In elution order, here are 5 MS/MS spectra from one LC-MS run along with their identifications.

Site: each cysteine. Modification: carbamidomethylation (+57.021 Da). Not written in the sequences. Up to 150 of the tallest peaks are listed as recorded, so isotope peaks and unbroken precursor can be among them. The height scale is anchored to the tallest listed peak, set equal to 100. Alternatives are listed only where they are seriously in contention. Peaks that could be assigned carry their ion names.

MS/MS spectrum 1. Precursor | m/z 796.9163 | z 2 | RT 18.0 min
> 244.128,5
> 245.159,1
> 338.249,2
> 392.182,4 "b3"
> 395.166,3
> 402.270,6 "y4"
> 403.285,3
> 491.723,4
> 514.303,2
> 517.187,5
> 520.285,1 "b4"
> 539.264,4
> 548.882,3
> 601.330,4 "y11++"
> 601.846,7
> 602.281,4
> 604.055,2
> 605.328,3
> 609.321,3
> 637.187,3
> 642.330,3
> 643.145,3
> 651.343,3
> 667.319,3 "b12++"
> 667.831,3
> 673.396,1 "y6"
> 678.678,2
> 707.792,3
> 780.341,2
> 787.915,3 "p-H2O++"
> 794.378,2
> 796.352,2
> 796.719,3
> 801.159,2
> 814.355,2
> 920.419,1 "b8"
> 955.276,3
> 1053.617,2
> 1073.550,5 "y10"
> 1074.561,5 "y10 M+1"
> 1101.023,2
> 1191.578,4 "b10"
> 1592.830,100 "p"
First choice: LYDKPSTDRDAAIK [fairly confident, 90%]
Monoisotopic mass: 1591.8206 Da
Precursor mass error: -1.6 ppm
Observed mass: 1591.818 Da
Order not shown by the fragments: L1-D3, P5-D8, R9-D10, I13-K14

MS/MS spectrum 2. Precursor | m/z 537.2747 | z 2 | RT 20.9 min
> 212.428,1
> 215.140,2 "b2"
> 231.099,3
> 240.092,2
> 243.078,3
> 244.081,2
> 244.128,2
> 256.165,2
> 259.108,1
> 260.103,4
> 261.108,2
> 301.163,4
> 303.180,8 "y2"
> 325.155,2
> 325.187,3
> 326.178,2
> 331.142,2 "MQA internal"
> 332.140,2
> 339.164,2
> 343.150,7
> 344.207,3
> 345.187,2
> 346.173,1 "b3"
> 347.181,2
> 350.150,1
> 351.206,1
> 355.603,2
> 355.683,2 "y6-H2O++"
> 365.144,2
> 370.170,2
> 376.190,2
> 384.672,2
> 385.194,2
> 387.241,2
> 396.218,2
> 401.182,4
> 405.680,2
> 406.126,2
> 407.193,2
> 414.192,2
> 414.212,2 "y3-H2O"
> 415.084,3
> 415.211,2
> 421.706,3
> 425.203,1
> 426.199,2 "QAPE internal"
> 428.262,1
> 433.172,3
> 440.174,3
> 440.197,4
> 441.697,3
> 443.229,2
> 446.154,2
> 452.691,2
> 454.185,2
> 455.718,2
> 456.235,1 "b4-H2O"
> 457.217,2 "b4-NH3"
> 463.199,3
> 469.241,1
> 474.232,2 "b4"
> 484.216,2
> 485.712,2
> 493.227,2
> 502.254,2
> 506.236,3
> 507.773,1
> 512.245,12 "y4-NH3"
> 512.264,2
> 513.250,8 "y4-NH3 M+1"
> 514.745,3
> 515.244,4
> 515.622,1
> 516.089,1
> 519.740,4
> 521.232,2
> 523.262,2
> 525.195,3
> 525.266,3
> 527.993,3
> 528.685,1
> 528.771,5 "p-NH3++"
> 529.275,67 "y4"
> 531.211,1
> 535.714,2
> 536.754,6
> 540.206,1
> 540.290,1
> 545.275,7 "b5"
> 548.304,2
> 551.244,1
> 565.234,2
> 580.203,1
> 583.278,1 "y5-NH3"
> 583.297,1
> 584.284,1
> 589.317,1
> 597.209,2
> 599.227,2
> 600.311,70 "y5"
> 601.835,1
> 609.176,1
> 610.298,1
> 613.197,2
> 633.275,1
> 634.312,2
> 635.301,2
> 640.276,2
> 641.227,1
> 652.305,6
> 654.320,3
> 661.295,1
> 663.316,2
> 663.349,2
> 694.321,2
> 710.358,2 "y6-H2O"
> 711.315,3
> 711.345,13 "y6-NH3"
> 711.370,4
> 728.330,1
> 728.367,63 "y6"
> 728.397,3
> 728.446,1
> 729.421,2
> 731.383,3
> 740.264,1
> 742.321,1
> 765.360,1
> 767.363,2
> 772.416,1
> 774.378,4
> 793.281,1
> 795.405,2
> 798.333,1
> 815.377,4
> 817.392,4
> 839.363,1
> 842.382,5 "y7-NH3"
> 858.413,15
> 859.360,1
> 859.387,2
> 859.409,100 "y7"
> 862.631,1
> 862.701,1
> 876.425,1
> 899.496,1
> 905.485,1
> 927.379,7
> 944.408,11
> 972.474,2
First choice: TIMQAPEQR [confident, 99%]
Monoisotopic mass: 1072.5335 Da
Precursor mass error: +1.2 ppm
Observed mass: 1072.535 Da
Order not shown by the fragments: T1-I2, P6-E7, Q8-R9

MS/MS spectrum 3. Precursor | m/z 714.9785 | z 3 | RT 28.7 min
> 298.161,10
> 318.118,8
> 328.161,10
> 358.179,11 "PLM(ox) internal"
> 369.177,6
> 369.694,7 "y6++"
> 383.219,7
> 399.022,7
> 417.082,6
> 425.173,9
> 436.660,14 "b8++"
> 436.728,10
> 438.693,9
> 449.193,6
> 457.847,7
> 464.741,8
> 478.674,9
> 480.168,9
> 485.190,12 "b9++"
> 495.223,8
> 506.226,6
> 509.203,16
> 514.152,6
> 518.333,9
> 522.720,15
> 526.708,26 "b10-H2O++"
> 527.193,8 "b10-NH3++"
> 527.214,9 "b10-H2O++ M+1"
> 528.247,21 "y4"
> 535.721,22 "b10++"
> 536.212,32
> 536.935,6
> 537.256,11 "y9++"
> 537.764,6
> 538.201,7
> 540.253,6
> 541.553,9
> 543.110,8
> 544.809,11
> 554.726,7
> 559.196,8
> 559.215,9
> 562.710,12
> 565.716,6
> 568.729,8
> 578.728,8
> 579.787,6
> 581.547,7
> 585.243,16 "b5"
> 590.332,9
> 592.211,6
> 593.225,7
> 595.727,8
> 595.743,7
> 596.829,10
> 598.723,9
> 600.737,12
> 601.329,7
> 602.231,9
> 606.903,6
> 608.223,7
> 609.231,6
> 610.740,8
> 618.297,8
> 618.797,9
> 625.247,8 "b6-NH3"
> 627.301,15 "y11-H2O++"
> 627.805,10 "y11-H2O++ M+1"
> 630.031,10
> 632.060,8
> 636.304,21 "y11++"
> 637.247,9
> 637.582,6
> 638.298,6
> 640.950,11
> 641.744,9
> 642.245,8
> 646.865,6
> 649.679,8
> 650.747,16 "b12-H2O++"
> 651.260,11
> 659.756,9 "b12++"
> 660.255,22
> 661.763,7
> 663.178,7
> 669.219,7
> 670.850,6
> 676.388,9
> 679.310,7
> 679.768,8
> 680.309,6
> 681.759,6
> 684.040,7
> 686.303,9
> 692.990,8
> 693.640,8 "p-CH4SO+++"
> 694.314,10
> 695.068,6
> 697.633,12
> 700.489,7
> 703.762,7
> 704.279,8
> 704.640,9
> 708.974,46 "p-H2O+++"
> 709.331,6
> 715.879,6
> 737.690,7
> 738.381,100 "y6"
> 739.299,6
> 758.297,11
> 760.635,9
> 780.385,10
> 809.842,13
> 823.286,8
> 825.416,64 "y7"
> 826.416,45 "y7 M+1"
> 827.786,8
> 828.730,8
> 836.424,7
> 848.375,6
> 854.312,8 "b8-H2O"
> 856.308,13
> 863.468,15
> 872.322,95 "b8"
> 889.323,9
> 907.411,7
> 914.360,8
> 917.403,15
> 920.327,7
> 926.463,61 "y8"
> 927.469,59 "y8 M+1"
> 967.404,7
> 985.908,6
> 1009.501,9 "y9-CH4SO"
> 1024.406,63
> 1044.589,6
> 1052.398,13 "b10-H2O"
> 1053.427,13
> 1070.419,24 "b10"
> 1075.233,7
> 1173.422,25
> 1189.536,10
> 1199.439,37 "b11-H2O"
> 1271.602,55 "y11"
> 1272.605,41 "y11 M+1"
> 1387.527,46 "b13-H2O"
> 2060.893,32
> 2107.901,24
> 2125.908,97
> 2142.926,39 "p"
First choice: FGHNEGDDPTM(ox)TSPLM(ox)YAK [fairly confident, 90%]
Monoisotopic mass: 2141.9034 Da
Precursor mass error: +4.8 ppm
Observed mass: 2141.914 Da
Order not shown by the fragments: F1-E5, G6-D8, P14-L15, M16-K19

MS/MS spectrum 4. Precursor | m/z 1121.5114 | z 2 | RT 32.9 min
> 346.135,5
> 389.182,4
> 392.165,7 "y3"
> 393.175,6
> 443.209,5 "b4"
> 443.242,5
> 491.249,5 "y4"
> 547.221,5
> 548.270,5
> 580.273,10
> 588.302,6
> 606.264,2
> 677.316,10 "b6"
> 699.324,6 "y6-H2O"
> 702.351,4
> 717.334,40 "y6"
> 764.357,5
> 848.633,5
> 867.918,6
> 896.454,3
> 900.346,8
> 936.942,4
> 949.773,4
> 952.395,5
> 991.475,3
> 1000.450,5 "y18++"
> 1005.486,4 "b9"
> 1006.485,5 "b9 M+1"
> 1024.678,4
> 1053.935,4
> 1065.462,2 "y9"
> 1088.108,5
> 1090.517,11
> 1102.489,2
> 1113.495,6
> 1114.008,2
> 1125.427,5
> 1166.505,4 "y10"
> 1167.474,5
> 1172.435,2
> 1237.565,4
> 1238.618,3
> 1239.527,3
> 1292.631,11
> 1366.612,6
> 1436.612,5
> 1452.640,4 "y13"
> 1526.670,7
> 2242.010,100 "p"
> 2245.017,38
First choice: LEEAYALSQATNSM(ox)PEVCGR [confident, 99%]
Monoisotopic mass: 2241.0042 Da
Precursor mass error: +1.8 ppm
Observed mass: 2241.008 Da
Order not shown by the fragments: L1-E2, E3-A4, Y5-A6, S8-Q9, N12-M14, P15-E16, C18-R20

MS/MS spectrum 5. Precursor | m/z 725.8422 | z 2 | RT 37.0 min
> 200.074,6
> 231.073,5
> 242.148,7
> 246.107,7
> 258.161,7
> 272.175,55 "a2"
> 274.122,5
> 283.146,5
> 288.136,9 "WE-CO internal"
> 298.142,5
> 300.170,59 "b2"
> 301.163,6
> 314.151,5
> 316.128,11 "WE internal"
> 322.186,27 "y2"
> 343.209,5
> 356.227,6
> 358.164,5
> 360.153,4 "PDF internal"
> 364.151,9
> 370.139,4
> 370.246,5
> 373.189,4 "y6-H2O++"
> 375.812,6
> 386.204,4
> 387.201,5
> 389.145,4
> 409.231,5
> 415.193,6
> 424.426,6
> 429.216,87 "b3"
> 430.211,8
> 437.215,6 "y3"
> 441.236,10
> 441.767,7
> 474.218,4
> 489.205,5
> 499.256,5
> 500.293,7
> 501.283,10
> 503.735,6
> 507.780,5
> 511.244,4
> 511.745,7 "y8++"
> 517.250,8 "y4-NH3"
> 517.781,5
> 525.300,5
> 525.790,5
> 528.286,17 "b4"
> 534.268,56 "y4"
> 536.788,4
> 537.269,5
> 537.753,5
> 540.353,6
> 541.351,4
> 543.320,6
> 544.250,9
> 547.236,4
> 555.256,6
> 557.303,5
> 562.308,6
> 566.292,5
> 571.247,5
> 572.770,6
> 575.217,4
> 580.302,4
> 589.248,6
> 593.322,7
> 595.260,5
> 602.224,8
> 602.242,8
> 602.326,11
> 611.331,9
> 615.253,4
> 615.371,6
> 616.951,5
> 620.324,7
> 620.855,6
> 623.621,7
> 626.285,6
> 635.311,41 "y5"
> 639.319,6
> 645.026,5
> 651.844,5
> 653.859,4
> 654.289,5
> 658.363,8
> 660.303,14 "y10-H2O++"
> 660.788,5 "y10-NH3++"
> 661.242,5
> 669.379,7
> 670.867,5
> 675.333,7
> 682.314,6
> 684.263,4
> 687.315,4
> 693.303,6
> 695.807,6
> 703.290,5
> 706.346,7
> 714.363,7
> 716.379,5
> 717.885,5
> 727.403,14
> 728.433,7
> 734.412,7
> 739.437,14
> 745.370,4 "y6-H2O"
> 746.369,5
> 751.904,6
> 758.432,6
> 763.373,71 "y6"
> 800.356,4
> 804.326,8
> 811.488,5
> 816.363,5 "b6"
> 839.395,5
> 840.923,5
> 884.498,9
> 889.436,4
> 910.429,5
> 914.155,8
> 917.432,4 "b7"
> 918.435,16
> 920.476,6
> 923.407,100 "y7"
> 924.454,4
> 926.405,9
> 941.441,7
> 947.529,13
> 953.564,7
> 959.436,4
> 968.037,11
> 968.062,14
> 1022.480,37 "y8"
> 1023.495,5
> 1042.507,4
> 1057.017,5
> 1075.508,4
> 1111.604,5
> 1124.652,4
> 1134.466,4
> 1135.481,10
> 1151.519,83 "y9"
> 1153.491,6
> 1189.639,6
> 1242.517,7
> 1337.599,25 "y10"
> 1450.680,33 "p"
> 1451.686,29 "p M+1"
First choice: LWEVCQTPDFR [confident, 99%]
Monoisotopic mass: 1449.6711 Da
Precursor mass error: -0.9 ppm
Observed mass: 1449.670 Da
Order not shown by the fragments: F10-R11

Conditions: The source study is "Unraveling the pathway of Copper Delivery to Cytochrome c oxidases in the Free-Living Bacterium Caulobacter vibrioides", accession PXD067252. Organism of origin: Caulobacter vibrioides NA1000. Recorded for this sample: strain: NA1000; material: whole cells. Peptides were produced with trypsin as the protease. Data were collected on timsTOF Pro.